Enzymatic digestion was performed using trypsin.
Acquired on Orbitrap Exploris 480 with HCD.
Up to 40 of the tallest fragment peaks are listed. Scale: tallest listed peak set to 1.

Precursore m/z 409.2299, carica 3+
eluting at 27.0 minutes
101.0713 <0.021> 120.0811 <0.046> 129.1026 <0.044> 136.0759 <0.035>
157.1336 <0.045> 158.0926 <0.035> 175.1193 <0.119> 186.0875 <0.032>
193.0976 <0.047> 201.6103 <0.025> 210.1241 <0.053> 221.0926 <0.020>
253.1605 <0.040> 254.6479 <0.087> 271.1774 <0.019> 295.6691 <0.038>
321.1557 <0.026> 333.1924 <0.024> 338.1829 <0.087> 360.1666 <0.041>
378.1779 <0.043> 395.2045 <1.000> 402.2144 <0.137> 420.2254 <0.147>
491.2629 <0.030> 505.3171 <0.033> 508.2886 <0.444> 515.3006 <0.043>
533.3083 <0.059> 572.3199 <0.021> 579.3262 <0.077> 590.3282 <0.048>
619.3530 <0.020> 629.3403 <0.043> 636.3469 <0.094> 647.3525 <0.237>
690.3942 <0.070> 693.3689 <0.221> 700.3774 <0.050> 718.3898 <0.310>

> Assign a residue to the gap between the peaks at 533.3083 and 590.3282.
Between the peaks lies a gap of 57.0199, matching glycine (G), for which the residue mass is 57.0215.

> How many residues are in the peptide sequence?
12 residues long.

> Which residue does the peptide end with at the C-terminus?
R (arginine).

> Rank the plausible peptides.
KGFSIGGALGYR (0.99)

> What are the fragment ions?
{"175.1193": "y1", "338.1829": "y2", "395.2045": "y3", "508.2886": "y4", "254.6479": "y4^2+", "579.3262": "y5", "636.3469": "y6", "693.3689": "y7", "333.1924": "b3", "420.2254": "b4", "533.3083": "b5", "590.3282": "b6", "295.6691": "b6^2+", "647.3525": "b7", "718.3898": "b8", "158.0926": "y1-NH3", "321.1557": "y2-NH3", "378.1779": "y3-NH3", "491.2629": "y4-NH3", "402.2144": "b4-H2O", "201.6103": "b4-H2O^2+", "515.3006": "b5-H2O", "572.3199": "b6-H2O", "629.3403": "b7-H2O", "700.3774": "b8-H2O", "505.3171": "a5", "619.3530": "a7", "690.3942": "a8", "186.0875": "internal GGA", "193.0976": "internal GY-CO", "221.0926": "internal GY", "120.0811": "imm(F)", "136.0759": "imm(Y)"}

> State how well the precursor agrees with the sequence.
The error is +5.2 ppm relative to the theoretical m/z of 409.2278.

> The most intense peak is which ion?
That's y3 at m/z 395.2045, in other words the last 3 residues (GYR), charge 1+.

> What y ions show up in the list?
y1, y2, y3, y4, y5, y6 and y7.